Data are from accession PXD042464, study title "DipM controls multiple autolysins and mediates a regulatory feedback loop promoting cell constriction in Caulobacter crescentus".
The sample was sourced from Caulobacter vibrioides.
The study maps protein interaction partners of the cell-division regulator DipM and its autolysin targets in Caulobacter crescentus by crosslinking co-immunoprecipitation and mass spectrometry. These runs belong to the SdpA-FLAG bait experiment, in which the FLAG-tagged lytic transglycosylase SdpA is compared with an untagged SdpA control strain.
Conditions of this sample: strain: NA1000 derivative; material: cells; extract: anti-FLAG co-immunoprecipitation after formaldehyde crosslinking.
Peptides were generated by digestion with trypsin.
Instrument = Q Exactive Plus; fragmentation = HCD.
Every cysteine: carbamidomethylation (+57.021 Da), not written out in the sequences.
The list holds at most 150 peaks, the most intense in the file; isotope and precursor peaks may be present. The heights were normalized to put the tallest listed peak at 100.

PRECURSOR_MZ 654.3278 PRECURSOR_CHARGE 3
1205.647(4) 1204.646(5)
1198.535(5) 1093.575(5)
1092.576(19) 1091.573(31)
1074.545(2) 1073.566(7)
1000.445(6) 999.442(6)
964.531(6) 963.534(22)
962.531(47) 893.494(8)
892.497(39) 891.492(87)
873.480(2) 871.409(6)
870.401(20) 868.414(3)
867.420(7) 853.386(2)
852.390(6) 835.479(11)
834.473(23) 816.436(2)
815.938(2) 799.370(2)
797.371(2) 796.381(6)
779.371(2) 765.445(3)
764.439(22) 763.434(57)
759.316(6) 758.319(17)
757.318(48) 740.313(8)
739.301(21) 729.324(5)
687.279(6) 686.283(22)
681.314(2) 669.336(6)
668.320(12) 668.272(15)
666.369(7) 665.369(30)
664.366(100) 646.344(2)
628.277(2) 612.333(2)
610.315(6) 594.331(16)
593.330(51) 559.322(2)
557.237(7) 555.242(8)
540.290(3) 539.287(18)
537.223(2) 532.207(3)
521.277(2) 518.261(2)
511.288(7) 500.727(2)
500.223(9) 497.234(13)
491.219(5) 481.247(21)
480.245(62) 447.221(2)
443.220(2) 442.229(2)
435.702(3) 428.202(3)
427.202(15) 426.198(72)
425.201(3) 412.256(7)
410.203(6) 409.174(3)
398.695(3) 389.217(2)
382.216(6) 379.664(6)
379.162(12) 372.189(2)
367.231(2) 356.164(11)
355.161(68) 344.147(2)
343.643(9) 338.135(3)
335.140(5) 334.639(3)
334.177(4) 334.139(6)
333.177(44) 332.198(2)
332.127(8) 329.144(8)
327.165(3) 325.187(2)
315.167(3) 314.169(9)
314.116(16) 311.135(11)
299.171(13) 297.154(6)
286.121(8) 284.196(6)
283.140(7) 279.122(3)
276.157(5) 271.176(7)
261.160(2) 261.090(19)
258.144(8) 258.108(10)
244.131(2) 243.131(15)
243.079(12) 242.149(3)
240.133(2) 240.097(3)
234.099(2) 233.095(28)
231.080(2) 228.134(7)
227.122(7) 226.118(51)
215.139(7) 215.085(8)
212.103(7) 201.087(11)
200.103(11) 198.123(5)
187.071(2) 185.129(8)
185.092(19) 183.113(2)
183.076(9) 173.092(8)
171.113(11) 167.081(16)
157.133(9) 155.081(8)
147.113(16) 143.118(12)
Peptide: EMAPQEAIEAGAVALFGEK (confident)
Molecular formula: C86H137N21O29S; Theoretical neutral mass: 1959.9612 Da; Matched intensity: 83%; Bond coverage: 16 of 18; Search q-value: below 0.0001; Species: Caulobacter vibrioides; Observed mass: 1959.962 Da; Residues whose order the peaks leave open: E1-M2, P4-Q5
Ion assignments:
664.366,y6
891.492,y9
426.198,internal APQE
355.161,internal PQE
480.245,y4
763.434,y7
593.330,y5
226.118,internal PQ
757.318,b7
962.531,y10
333.177,y3
892.497,y9 iso1
1091.573,y11
665.369,y6 iso1
233.095,a2
834.473,y8
764.439,y7 iso1
963.534,y10 iso1
686.283,b6
481.247,y4 iso1
739.301,b7-H2O
870.401,b8
1092.576,y11 iso1
261.090,b2
758.319,b7 iso1
314.116,b3-H2O
147.113,y1
594.331,y5 iso1
668.272,b6-H2O
243.131,internal IE
427.202,internal APQE iso1
299.171,internal AGAV
668.320,internal PQEAIE
243.079,b2-H2O
143.118,internal AV-CO
356.164,internal PQE iso1
171.113,internal AV
201.087,internal EA
200.103,internal AGA
835.479,y8 iso1
311.135,internal QEA-H2O
258.108,internal QE
314.169,internal EAI
183.076,internal EA-H2O
157.133,internal AI-CO
893.494,y9 iso2
329.144,internal QEA
332.127,b3
185.129,internal AI
173.092,internal EA-CO
258.144,y2-H2O
1073.566,y11-H2O
215.139,internal IE-CO
666.369,y6 iso2
227.122,internal PQ iso1
228.134,internal GAV
557.237,b5
852.390,b8-H2O
284.196,internal VAL
297.154,internal APQ
334.139,internal FGE
964.531,y10 iso2
999.442,b9
759.316,b7 iso2
1000.445,b9 iso1
871.409,b8 iso1
1093.575,y11 iso2
729.324,a7
198.123,internal PQ-CO
1198.535,b12
1204.646,y12
276.157,y2
1205.647,y12 iso1
334.177,y3 iso1
240.097,internal QE-H2O
765.445,y7 iso2
242.149,internal AVA
315.167,y3-H2O
428.202,internal APQE iso2
389.217,internal ALFG
853.386,b8-H2O iso1
442.229,internal QEAI
873.480,y9-H2O
447.221,internal LFGE
234.099,a2 iso1
187.071,internal GE
1074.545,y11-NH3
332.198,internal ALF
261.160,internal LF